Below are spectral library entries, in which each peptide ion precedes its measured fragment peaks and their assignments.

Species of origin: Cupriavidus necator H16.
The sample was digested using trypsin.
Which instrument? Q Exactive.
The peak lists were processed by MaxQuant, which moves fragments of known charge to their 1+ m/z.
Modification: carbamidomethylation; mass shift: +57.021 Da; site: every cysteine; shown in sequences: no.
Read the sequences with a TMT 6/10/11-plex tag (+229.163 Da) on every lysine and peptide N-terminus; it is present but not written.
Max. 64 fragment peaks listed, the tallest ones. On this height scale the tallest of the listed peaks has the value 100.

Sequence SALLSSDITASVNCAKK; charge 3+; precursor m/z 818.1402
110.072	3	?
120.082	2	?
136.077	2	?
145.098	2	?
159.134	2	?
173.151	2	?
175.120	3	?
176.161	4	?
188.161	3	?
201.125	2	int. LS
230.172	28	whole tag
261.157	2	?
272.089	2	int. SSD-H2O
289.209	2	a1
290.100	2	int. SSD
312.157	1	?
317.204	6	b1
360.246	3	a2
376.278	12	y1
388.241	10	b2
473.332	3	a3
491.283	3	?
501.326	14	b3
515.306	2	?
590.354	4	?
614.410	13	b4
628.390	2	?
701.444	7	b5
733.537	3	y2
802.440	2	?
804.574	4	y3
885.492	2	b7-H2O
903.501	21	b7
964.605	7	y4
1016.585	6	b8
1061.615	2	y5-NH3
1078.648	13	y5
1099.624	3	b9-H2O
1106.624	2	?
1117.635	5	b9
1170.660	2	b10-H2O
1177.719	5	y6
1188.676	2	b10
1257.692	1	b11-H2O
1264.750	10	y7
1275.704	2	b11
1278.707	2	?
1335.787	7	y8
1436.834	8	y9
1549.917	5	y10
1574.942	2	?
1751.977	3	y12
1839.012	7	y13
1952.092	4	y14
2065.172	2	y15
2077.134	2	b16
2136.150	3	?
2223.245	3	?
2277.270	6	?
2294.284	40	?
2416.392	2	?
2422.407	1	?
2434.392	11	?
2452.417	100	parent
Estimated confidence: 0.99